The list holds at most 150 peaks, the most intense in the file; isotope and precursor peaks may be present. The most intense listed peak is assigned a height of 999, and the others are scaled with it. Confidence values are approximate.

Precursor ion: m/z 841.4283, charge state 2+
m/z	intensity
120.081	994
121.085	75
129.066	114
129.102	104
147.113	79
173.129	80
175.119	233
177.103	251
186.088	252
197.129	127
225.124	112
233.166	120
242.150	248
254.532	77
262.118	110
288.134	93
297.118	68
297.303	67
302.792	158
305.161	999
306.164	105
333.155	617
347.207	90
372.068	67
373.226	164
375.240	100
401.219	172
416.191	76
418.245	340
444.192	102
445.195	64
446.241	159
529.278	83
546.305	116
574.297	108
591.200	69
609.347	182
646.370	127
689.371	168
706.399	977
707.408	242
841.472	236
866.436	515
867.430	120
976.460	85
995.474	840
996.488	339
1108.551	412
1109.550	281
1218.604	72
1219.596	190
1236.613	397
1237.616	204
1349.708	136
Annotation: 175.119 (y1), 375.240 (y3), 609.347 (y5), 706.399 (y6), 866.436 (y7), 995.474 (y8), 1108.551 (y9), 1236.613 (y10), 1349.708 (y11), 129.066 (b2), 186.088 (b3), 333.155 (b4), 446.241 (b5), 574.297 (b6), 976.460 (b9), 689.371 (y6-NH3), 1218.604 (y10-H2O), 1219.596 (y10-NH3), 305.161 (a4), 418.245 (a5), 546.305 (a6), 242.150 (internal-IQ), 262.118 (internal-GGF), 120.081 (imm(F)), 121.085 (imm(F) isotope), 306.164 (a4 isotope), 707.408 (y6 isotope), 1109.550 (y9 isotope), 1237.616 (y10 isotope)
Proposed peptide: AGGFIQIEC[Carbamidomethyl]PPHTVR
ID confidence: very strong, 99%
Monoisotopic mass: 1680.8406 Da; Mass error: +0.9 ppm; Backbone bonds with an ion: 11 of 14; From protein: Na(+)-translocating NADH-quinone reductase subunit F (nqrF, B4EUT9); Protein's organism: Proteus mirabilis; Stretches of unproven order: A1-G2, P11-H12, T13-V14

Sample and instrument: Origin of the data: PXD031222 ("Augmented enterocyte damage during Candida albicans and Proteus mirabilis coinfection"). Organisms in this study: Candida albicans and Proteus mirabilis HI4320. Peptides were produced with trypsin as the protease. Run on Q Exactive HF.